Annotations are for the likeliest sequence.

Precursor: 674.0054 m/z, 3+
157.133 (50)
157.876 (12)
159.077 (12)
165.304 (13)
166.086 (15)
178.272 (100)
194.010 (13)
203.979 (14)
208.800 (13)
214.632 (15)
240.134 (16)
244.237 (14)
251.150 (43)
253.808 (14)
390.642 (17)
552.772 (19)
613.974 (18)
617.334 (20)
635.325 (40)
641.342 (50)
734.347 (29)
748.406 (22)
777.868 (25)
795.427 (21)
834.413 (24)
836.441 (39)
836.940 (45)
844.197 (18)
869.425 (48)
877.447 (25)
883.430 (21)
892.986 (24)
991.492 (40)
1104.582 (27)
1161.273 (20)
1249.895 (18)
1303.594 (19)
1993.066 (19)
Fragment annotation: no ion series assigned
Putative IDs: unidentified

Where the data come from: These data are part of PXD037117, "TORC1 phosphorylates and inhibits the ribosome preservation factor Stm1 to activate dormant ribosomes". The study's record names Saccharomyces cerevisiae and Homo sapiens. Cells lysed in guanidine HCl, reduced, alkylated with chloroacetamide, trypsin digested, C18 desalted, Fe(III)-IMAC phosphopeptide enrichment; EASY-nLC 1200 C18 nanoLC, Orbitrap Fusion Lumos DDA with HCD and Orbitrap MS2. Experimental condition: extract: phosphopeptides (Fe(III)-IMAC enrichment). Acquisition was done on Orbitrap Fusion Lumos.